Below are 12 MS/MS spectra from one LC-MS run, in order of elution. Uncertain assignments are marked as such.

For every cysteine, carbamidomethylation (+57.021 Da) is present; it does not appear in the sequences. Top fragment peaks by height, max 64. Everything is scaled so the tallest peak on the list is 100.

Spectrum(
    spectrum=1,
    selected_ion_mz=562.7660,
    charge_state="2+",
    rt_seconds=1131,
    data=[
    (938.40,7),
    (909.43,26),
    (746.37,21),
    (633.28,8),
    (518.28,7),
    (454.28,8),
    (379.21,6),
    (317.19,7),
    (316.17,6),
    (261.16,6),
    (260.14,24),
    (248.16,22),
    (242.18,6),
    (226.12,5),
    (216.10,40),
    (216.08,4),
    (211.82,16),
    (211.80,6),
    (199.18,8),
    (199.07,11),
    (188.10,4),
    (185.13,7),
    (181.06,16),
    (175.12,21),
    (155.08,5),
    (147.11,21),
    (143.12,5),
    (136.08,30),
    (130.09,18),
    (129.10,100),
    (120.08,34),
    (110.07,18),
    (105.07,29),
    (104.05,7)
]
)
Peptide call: SQYINEENK
Probability correct: 95%
Formula: C47H73N13O19
Protein: Stage 0 sporulation protein A homolog (spaR, Q188S4)
Species: Clostridioides difficile
Labelled peaks:
y1-H2O+	129.10
y1-NH3+	130.09
imm Y	136.08
y1+	147.11
a2+	188.10
b2-NH3+	199.07
b2+	216.10
y2+	261.16
y5+	633.28
y6+	746.37
y7+	909.43

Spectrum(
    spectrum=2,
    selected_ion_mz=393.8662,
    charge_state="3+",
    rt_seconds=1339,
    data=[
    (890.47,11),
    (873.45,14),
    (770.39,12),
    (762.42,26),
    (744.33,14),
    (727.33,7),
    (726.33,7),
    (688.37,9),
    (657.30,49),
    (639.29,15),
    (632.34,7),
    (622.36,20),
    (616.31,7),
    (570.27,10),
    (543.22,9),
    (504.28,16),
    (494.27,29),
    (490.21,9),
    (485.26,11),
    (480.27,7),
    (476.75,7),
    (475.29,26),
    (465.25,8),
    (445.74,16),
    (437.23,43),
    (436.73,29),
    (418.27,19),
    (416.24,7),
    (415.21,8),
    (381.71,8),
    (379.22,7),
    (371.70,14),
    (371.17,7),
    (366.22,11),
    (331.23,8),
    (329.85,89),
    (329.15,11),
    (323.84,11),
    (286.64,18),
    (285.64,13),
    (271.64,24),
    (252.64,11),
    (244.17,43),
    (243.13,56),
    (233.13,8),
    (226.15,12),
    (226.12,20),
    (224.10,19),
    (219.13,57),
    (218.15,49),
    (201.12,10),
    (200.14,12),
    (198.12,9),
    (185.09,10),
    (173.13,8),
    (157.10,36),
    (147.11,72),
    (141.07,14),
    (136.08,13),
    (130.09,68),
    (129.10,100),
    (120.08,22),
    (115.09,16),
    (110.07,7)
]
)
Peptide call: no peptide assigned

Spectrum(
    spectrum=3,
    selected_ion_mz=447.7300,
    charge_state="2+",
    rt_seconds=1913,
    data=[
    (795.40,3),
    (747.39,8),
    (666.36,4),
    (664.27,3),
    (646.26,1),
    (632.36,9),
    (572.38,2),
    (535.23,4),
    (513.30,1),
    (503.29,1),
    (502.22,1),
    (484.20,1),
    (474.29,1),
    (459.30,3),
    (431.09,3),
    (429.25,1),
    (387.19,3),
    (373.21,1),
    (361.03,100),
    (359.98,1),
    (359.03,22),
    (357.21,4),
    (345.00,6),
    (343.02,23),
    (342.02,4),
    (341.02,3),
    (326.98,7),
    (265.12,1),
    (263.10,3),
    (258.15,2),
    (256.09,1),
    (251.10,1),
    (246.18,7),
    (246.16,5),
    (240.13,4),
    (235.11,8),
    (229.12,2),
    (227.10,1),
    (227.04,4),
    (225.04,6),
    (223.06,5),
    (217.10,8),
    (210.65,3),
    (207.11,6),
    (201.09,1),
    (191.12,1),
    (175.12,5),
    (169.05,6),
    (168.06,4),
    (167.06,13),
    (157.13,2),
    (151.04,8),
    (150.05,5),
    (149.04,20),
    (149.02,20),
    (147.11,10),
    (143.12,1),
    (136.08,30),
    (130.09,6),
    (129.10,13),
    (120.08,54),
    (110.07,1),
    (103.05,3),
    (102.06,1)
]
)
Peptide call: none found

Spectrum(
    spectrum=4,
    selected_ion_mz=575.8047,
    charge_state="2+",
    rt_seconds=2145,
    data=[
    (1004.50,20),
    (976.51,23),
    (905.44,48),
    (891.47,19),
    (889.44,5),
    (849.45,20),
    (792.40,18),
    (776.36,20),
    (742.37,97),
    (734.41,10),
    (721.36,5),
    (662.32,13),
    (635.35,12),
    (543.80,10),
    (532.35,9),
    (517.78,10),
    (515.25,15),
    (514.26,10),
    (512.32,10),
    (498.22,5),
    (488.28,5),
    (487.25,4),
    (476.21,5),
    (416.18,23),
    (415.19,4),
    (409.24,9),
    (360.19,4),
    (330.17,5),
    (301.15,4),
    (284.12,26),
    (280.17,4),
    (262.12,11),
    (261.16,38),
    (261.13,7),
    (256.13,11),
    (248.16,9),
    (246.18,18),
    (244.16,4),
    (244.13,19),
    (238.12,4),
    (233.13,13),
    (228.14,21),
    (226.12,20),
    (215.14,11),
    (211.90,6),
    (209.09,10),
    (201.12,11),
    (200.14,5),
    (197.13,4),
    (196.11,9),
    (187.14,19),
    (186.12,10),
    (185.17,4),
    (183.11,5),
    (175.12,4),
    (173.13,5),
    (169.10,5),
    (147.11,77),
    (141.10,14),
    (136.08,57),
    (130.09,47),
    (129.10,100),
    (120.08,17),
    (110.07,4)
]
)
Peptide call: REEVIDYVK
Probability correct: 55%
Labelled peaks:
y1-H2O+	129.10
y1-NH3+	130.09
imm Y	136.08
y1+	147.11
y2+	246.18
y3+	409.24
b3+	415.19
b4+	514.26
b6+	742.37
b7+	905.44
a8+	976.51
b8+	1004.50
Likely also present: M(ox)IVAGASAYPR, 2+, precursor 576.30. Ions: y1+ 175.12, b2+ 261.13, b3+ 360.19, y7+ 721.36, y8+ 792.40, y9+ 891.47

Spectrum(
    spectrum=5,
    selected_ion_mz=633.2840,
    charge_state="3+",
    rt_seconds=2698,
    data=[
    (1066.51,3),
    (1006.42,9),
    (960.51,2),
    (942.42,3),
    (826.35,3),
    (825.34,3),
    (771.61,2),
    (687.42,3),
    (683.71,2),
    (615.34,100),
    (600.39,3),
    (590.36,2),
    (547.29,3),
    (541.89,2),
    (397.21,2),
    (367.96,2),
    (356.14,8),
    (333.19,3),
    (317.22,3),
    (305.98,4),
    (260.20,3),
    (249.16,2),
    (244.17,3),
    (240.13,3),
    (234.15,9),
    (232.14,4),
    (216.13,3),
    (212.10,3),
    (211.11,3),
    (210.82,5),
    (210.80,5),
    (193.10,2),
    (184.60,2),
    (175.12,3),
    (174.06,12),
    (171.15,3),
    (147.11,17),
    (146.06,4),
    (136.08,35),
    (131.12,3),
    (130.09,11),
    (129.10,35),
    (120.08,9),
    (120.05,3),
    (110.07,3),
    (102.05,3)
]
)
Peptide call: no reliable match

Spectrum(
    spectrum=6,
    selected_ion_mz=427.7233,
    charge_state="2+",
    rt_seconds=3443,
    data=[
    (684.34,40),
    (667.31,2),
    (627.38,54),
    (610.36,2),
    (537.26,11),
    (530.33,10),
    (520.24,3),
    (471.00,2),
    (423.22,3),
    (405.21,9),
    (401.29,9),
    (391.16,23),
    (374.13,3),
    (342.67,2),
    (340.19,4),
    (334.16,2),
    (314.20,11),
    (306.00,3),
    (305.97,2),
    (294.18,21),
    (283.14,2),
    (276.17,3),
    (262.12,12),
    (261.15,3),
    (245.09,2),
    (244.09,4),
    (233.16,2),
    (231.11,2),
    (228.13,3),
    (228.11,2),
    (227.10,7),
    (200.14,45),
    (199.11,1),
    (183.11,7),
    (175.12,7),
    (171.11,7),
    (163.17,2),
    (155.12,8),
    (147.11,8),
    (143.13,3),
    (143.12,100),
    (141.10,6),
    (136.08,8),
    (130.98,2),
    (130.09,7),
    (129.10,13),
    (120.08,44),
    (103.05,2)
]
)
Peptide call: GIFNEFK
Probability correct: 95%
Formula: C41H59N9O11
Protein: Transcriptional regulator, MerR family (CD630_14220, Q18BU2)
Species: Clostridioides difficile
Labelled peaks:
imm F	120.08
y1-H2O+	129.10
y1-NH3+	130.09
a2+	143.12
y1+	147.11
b2+	171.11
int. NE	244.09
int. FN	262.12
y2-H2O+	276.17
y2+	294.18
y5-NH3++	334.16
y5++	342.67
int. FNE	391.16
y3-H2O+	405.21
y3+	423.22
y4-NH3+	520.24
y4+	537.26
y5-NH3+	667.31
y5+	684.34

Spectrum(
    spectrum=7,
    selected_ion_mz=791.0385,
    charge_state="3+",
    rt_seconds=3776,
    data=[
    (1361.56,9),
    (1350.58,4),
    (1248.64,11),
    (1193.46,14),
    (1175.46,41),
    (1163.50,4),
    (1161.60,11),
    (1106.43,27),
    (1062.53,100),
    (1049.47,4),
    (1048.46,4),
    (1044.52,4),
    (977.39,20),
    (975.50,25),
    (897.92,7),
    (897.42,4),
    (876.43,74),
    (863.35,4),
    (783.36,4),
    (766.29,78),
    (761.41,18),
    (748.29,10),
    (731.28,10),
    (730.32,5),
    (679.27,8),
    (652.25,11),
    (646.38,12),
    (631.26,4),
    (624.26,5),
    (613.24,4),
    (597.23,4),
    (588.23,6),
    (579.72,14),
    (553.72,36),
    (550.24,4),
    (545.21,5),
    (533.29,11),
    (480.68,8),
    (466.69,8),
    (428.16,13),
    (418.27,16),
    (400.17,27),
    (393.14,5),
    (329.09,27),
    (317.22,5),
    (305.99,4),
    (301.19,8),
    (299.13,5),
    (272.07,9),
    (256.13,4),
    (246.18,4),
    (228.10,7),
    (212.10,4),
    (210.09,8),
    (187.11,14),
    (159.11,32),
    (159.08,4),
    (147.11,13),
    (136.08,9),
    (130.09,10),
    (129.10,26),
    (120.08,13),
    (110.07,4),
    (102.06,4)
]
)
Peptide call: CAGGVSHNPNESVSVDDLDTAVK
Probability correct: 90%
Formula: C96H155N29O39S
Protein: N-carbamoyl-L-amino acid hydrolase (CD630_20270, Q187Z4)
Species: Clostridioides difficile
Labelled peaks:
imm E	102.06
imm H	110.07
y1-H2O+	129.10
y1-NH3+	130.09
y1+	147.11
y3++	159.11
int. VS	187.11
int. NP	212.10
y2+	246.18
y3+	317.22
y4+	418.27
y5+	533.29
b11-NH3++	553.72
b12-NH3++	597.23
y6+	646.38
y7+	761.41
b8-NH3+	766.29
b17++	863.35
y8+	876.43
y9+	975.50
b10-NH3+	977.39
y10-H2O+	1044.52
y10+	1062.53
b11-NH3+	1106.43
y11+	1161.60
b12-NH3+	1193.46
y12+	1248.64

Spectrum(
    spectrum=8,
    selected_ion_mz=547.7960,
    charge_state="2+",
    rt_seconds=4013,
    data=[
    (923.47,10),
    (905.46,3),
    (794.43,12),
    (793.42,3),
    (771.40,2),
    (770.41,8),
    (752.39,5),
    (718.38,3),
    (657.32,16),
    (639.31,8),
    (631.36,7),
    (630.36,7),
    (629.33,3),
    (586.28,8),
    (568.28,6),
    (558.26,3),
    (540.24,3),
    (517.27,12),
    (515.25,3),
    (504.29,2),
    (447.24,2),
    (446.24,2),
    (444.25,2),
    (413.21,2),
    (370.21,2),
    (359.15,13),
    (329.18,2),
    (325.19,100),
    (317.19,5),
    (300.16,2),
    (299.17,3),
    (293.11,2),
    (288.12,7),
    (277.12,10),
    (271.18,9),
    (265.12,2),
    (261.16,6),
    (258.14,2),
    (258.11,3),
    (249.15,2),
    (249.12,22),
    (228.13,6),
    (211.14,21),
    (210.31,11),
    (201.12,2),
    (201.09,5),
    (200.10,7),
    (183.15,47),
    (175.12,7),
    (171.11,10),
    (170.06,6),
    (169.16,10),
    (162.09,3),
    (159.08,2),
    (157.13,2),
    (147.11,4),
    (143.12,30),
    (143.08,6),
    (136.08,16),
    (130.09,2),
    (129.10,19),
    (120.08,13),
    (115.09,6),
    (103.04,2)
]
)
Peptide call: NLPITFFDK
Probability correct: 30%
Labelled peaks:
imm F	120.08
y1-H2O+	129.10
y1-NH3+	130.09
y1+	147.11
b2+	228.13
b3+	325.19
y5-H2O+	639.31
y5+	657.32
y6-H2O+	752.39
y6+	770.41
Likely also present: GIEYLAEAAR, 2+, precursor 546.79. Ions: b2+ 171.11, y1+ 175.12, b3+ 300.16, y3+ 317.19, y4+ 446.24, y5+ 517.27, y6+ 630.36, y7+ 793.42

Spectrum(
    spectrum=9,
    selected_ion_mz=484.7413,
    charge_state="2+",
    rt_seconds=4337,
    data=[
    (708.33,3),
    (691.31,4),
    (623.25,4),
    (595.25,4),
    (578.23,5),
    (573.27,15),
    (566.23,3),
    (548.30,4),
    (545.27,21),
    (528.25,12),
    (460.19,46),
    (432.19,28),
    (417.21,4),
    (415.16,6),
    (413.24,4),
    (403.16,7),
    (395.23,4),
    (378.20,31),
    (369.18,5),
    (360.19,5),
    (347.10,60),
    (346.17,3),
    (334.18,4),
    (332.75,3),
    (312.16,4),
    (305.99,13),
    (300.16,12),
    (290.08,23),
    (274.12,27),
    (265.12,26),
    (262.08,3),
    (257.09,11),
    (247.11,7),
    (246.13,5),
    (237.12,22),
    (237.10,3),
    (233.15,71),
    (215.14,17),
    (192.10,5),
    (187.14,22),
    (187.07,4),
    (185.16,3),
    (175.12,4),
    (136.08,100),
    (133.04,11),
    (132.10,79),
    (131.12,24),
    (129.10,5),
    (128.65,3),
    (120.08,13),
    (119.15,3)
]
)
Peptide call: LCEGIYTI
Probability correct: 90%
Formula: C43H69N9O14S
Protein: Lipoprotein (CD630_05450, Q188Y7)
Species: Clostridioides difficile
Labelled peaks:
y1+	132.10
imm C(cam)	133.04
imm Y	136.08
int. EG	187.07
y2-H2O+	215.14
y2+	233.15
int. YT-CO	237.12
a2+	246.13
int. YT-H2O	247.11
int. YT	265.12
b2+	274.12
int. CE	290.08
int. EGI	300.16
int. GIY	334.18
int. CEG	347.10
y3-H2O+	378.20
b3+	403.16
a4+	432.19
b4+	460.19
a5+	545.27
b5+	573.27

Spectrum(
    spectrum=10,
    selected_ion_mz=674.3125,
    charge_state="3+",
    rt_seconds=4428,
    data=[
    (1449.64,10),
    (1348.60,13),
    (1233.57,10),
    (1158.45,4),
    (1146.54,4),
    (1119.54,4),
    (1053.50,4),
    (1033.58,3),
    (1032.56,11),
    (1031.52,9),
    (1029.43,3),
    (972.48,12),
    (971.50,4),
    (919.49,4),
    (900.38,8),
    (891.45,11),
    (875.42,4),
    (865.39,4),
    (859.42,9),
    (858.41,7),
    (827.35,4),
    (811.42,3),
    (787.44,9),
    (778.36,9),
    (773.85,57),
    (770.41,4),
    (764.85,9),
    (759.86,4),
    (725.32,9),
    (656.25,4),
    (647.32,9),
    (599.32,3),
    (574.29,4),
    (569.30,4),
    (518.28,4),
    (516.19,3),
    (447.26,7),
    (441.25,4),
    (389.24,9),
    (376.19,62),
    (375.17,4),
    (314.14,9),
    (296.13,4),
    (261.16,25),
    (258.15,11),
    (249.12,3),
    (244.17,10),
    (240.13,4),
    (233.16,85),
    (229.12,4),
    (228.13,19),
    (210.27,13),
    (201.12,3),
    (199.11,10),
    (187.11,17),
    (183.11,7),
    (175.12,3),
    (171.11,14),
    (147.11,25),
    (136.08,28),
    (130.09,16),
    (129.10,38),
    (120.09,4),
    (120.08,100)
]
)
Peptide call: unidentified

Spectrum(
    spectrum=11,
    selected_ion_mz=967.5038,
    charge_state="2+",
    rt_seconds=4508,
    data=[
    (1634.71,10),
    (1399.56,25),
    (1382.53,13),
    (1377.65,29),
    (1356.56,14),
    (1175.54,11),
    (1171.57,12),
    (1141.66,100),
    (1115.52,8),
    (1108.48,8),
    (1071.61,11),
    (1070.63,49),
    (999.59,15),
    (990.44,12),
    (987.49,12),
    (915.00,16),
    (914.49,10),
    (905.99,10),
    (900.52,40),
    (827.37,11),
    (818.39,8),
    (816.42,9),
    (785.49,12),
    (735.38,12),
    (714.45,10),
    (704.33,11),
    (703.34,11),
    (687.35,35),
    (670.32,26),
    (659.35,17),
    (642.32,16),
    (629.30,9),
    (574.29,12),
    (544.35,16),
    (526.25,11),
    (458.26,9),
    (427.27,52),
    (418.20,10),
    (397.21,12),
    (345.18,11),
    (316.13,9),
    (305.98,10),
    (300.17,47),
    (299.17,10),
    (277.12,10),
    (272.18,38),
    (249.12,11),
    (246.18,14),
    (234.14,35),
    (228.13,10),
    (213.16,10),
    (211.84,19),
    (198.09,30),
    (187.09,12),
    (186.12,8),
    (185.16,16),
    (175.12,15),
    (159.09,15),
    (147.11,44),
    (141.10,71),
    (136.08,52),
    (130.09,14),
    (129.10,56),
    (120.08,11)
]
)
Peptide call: unidentified

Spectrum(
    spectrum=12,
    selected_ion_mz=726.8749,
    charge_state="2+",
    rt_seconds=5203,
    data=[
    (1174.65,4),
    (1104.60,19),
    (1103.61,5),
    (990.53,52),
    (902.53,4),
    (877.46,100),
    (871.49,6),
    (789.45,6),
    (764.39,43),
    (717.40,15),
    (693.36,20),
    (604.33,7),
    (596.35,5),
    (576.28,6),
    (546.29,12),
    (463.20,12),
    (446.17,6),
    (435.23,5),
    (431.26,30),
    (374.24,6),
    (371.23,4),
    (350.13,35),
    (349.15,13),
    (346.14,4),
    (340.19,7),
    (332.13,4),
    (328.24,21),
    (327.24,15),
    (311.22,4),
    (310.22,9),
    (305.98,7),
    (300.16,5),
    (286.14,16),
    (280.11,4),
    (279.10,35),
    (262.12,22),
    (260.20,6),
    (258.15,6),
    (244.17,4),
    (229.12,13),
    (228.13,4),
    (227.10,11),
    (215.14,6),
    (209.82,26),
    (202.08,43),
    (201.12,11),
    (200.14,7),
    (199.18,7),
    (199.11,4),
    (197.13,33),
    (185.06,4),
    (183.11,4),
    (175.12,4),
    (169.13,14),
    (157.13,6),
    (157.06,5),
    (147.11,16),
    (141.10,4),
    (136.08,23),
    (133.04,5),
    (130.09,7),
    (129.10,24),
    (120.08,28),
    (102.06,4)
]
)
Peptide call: YDAIICLGCVIR
Probability correct: 60%
Labelled peaks:
imm C(cam)	133.04
imm Y	136.08
y1+	175.12
b2+	279.10
int. DAI	300.16
b3-H2O+	332.13
b3+	350.13
y5+	604.33
y6+	717.40
y8+	990.53
y9+	1103.61
y10+	1174.65

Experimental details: The sample material stems from Clostridioides difficile 630. The sample: strain: 630; material: spores; extract: total spore proteins, urea 8 M. Proteins were proteolysed with trypsin. Data were collected with HCD fragmentation on Q Exactive HF.